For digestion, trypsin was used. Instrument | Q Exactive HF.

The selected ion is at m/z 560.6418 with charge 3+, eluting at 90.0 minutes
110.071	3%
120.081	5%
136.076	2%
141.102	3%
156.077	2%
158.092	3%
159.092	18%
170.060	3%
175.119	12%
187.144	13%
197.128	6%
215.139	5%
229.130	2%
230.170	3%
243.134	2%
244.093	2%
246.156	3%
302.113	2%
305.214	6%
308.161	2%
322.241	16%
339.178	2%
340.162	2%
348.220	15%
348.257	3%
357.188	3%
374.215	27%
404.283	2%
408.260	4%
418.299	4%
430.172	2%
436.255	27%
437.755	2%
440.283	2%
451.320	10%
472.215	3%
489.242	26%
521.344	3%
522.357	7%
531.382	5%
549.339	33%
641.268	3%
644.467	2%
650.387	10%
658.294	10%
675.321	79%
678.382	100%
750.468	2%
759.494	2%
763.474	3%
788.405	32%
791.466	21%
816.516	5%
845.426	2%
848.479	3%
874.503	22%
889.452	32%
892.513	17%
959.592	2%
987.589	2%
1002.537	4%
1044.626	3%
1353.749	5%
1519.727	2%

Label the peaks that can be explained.
175.119 -> y1 +R; 246.156 -> y2 +A; 374.215 -> y3 +Q; 489.242 -> y4 +D; 675.321 -> y5 +W; 788.405 -> y6 +L; 889.452 -> y7 +T; 1002.537 -> y8 +I; 436.255 -> b1 +[+304.2071]-M; 549.339 -> b2 +L; 678.382 -> b3 +E; 791.466 -> b4 +I; 892.513 -> b5 +T; 158.092 -> y1-NH3; 229.130 -> y2-NH3; 357.188 -> y3-NH3; 472.215 -> y4-NH3; 658.294 -> y5-NH3; 874.503 -> b5-H2O; 987.589 -> b6-H2O; 408.260 -> a1; 521.344 -> a2; 650.387 -> a3; 763.474 -> a4; 187.144 -> int(IT-CO); 197.128 -> int(IT-H2O); 215.139 -> int(IT); 243.134 -> int(LE); 244.093 -> int(DQ); 302.113 -> int(WD); 430.172 -> int(WDQ); 159.092 -> imm. W; 305.214 -> intact tag

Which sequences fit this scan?
* [+304.2071]-MLEITLWDQAR: very strong

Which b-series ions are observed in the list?
b1, b2, b3, b4 and b5.